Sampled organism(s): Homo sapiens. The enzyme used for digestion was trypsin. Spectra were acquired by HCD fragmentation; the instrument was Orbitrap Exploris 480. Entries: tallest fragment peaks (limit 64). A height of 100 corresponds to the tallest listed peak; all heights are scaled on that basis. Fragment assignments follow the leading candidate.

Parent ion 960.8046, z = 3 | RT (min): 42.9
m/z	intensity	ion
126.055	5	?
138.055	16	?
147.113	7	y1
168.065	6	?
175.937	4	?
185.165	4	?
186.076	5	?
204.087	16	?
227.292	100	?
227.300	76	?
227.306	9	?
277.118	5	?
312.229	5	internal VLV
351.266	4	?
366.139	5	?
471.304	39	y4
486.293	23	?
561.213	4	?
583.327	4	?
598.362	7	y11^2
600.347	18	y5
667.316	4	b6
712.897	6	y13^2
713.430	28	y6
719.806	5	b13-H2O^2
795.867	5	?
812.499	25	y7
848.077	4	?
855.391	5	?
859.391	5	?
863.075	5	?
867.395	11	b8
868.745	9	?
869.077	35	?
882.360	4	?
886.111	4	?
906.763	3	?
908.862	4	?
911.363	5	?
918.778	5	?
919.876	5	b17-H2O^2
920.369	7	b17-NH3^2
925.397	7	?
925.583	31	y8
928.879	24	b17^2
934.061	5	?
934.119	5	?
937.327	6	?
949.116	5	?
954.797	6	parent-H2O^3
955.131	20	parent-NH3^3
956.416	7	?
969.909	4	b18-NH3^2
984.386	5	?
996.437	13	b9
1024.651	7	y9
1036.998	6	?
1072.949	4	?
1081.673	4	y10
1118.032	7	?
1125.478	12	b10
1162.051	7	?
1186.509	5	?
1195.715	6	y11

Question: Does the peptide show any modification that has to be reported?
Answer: Yes. On the peptide: cyclisation to pyroglutamate on the N-terminus.

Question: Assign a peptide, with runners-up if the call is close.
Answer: (-17.03)-QNPSTREAEEETTNDNGVLVLEPARK - confident

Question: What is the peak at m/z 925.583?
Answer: It is y8 at m/z 925.583: the last 8 residues (LVLEPARK), charge 1+.

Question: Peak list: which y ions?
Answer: y1, y4, y5, y6, y7, y8, y9, y10, y11 and y13.

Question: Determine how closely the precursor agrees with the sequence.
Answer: The calculated m/z equals 960.8038; accordingly, the error equals +0.8 ppm.